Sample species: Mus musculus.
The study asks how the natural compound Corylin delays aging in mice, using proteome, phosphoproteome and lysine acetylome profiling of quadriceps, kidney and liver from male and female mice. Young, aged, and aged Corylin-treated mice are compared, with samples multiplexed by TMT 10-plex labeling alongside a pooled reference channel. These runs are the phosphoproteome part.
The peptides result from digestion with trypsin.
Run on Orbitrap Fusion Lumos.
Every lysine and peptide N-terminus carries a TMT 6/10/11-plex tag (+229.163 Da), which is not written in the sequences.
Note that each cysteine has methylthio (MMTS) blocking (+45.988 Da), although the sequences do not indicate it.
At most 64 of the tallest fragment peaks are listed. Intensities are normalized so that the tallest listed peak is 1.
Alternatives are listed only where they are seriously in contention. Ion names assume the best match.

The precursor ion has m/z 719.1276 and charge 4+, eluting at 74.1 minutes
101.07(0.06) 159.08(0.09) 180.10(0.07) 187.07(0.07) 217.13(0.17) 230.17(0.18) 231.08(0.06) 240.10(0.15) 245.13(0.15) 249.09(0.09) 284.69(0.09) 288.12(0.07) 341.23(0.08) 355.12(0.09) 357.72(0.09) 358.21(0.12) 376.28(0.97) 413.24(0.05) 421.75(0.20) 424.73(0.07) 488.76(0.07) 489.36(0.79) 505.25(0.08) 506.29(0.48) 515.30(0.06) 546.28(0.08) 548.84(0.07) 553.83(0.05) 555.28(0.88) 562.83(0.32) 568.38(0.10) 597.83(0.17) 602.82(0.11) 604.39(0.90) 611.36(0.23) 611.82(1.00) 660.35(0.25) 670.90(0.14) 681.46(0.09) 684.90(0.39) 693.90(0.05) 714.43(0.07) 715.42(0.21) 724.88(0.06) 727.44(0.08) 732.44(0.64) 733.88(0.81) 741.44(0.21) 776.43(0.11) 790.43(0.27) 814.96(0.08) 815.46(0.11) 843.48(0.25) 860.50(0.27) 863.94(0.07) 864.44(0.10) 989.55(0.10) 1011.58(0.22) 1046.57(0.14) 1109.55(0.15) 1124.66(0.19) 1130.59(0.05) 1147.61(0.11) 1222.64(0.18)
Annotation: 376.28 is y1+ | 489.36 is y2+ | 604.39 is y3+ | 732.44 is y4+ | 860.50 is y5+ | 989.55 is y6+ | 1046.57 is y7+ | 1147.61 is y8+ | 1109.55 is b7+ | 555.28 is b7++ | 1222.64 is b8+ | 611.82 is b8++ | 660.35 is b9++ | 733.88 is b10++ | 790.43 is b11++ | 863.94 is b12++ | 714.43 is y4-H2O+ | 715.42 is y4-NH3+ | 357.72 is y4-H2O++ | 358.21 is y4-NH3++ | 843.48 is y5-NH3+ | 421.75 is y5-H2O++ | 1130.59 is y8-NH3+ | 568.38 is b3-H3PO4+ | 284.69 is b3-H3PO4++ | 681.46 is b4-H3PO4+ | 341.23 is b4-H3PO4++ | 424.73 is b5-H2O++ | 488.76 is b6-H2O++ | 1011.58 is b7-H3PO4+ | 506.29 is b7-H3PO4++ | 546.28 is b7-H2O++ | 1124.66 is b8-H3PO4+ | 562.83 is b8-H3PO4++ | 602.82 is b8-H2O++ | 611.36 is b9-H3PO4++ | 684.90 is b10-H3PO4++ | 724.88 is b10-H2O++ | 741.44 is b11-H3PO4++ | 814.96 is b12-H3PO4++ | 159.08 is TG internal | 187.07 is GE internal | 217.13 is PF-CO internal | 231.08 is M[Oxidation]T-H2O internal | 245.13 is PF internal | 249.09 is M[Oxidation]T internal | 288.12 is TGE internal | 505.25 is PFLM[Oxidation] internal | 101.07 is immonium Q | 230.17 is whole tag | 815.46 is b12-H3PO4++ isotope | 864.44 is b12++ isotope
Peptide call: RLS[Phospho]LSQDLPFLM[Oxidation]TGEQQDLK
ID confidence: confident, 98%
Calculated mass: 2872.4811 Da; Mass error: +0.1 ppm; From protein: Isoform 3 of Titin (Ttn, A2ASS6-3); Residues: 4718-4737; Taxon: Mus musculus; Neutral mass: 2872.481 Da